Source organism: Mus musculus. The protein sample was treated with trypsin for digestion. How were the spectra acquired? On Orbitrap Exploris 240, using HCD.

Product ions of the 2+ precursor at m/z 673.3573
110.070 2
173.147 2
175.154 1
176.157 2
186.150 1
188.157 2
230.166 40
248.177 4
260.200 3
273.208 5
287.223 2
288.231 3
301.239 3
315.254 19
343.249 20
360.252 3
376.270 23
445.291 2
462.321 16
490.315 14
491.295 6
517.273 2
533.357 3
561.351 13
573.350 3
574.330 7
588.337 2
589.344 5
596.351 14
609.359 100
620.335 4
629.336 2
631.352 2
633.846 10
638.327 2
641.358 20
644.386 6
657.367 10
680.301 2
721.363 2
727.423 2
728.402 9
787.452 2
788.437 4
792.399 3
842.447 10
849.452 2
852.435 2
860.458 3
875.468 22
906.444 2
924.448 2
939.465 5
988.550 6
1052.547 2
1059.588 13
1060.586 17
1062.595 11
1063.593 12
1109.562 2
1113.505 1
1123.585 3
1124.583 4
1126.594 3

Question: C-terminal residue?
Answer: Lysine, written K.

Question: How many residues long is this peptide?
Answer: The peptide has 7 residues.

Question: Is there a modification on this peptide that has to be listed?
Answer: Modified: yes (a TMT 6/10/11-plex tag on the N-terminus, oxidation on M4, oxidation on M5 and a TMT 6/10/11-plex tag on K7).

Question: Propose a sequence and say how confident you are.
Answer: {"[TMT6plex]-IFAM[Oxidation]M[Oxidation]DK[TMT6plex]": "confident, 99%"}

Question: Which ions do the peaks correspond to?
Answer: whole tag at 230.17, a1 at 315.25, b1 at 343.25, y1 at 376.27, a2 at 462.32, b2 at 490.32, y2 at 491.30, a3 at 533.36, b3 at 561.35, y3-64 at 574.33, y3 at 638.33, prec-64(2+) at 641.36, b4-64 at 644.39, y4-64 at 721.36, y5-64 at 792.40, b6-64 at 906.44, y6-64 at 939.47

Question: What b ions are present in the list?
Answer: b1, b2 and b3.